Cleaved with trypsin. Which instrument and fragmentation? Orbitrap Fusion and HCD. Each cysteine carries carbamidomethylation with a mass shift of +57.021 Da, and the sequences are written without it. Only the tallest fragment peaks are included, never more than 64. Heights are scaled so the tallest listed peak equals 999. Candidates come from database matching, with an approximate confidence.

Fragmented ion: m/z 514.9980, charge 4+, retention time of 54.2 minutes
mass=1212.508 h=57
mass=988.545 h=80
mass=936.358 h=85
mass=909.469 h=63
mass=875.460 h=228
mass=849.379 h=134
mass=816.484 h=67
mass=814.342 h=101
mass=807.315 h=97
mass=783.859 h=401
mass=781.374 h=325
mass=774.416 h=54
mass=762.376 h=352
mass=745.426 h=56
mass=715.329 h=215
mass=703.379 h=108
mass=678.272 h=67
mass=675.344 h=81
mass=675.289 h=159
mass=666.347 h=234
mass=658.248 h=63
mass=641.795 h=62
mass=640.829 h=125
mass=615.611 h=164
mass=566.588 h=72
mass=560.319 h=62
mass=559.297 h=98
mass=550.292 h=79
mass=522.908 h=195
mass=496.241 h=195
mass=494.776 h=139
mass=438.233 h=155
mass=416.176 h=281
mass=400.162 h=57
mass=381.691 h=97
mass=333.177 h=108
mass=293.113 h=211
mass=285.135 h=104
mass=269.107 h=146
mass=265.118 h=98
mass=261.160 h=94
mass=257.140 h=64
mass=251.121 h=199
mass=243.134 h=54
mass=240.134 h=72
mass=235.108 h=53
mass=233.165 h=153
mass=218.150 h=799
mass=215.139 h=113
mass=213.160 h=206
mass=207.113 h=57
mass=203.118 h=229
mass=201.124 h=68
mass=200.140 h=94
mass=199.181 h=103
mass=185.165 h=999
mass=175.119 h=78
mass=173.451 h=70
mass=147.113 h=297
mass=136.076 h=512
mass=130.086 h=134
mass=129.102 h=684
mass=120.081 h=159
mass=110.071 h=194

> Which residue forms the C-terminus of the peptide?
K (lysine).

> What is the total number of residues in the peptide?
17 amino acid residues.

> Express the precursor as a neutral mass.
Multiplying (m/z − 1.00728) by 4 gives a neutral mass of 2055.963 Da.

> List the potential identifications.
{"VIFMHFDEEKDGIYDAK": "99%"}

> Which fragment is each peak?
110.07 [immonium H]; 120.08 [immonium F]; 129.10 [y1-H2O]; 130.09 [y1-NH3]; 136.08 [immonium Y]; 147.11 [y1]; 185.17 [a2]; 200.14 [y2-H2O]; 201.12 [y2-NH3]; 213.16 [b2]; 218.15 [y2]; 233.17 [IF-CO internal]; 257.14 [HF-CO internal]; 261.16 [IF internal]; 269.11 [MH internal]; 285.14 [HF internal]; 333.18 [y3]; 400.16 [HFD internal]; 416.18 [FMH internal]; 496.24 [y4]; 522.91 [y13+++]; 566.59 [y14+++]; 615.61 [y15+++]; 641.80 [y11++]; 666.35 [y6]; 715.33 [y12++]; 781.37 [y7]; 783.86 [y13++]; 849.38 [y14++]; 909.47 [y8]

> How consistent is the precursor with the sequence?
Referenced to the computed m/z of 514.9976, the error is +0.8 ppm.

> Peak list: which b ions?
b2.